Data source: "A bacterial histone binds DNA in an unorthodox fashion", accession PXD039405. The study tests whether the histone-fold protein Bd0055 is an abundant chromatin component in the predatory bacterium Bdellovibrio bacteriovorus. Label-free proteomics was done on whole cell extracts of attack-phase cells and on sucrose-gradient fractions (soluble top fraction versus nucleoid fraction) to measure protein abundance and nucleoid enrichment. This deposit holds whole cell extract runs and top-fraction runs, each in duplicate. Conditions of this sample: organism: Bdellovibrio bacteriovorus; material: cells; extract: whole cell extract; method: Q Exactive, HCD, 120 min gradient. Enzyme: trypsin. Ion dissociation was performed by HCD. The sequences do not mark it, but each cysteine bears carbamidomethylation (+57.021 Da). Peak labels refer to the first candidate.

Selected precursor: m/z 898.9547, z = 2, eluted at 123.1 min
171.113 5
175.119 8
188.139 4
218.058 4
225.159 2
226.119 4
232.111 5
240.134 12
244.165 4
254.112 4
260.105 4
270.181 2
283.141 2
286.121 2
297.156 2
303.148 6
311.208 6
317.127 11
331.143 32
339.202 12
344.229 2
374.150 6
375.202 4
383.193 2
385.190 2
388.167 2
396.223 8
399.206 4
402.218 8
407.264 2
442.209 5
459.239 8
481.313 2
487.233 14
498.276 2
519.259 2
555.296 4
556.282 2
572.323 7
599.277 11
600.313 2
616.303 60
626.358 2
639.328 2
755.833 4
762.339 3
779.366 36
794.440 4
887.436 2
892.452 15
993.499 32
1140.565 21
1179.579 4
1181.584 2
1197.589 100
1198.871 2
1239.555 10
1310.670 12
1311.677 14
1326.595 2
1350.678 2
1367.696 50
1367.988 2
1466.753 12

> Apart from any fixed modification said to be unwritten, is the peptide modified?
None.

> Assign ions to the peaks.
y(1) +R 175.119, y(3) +AE 375.202, y(6) +PGS 616.303, y(7) +Y 779.366, y(8) +I 892.452, y(9) +T 993.499, y(10) +F 1140.565, y(11) +G 1197.589, y(12) +I 1310.670, y(13) +G 1367.696, y(14) +V 1466.753, b(2) +LG 171.113, b(3) +C 331.143, b(5) +VG 487.233, b(6) +I 600.313, y(6)-NH3 599.277, y(7)-NH3 762.339, y(11)-H2O 1179.579, y(13)-NH3 1350.678, b(7)-H2O 639.328, b(9)-H2O 887.436, a(3) 303.148, a(5) 459.239, a(6) 572.323, int GC 218.058, int CV-CO 232.111, int CV 260.105, int VGI 270.181, int GCV 317.127, int GCVG 374.150, y(12) isotope 1311.677

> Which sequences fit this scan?
LGCVGIGFTIYPGSAER
Match probability: 0.99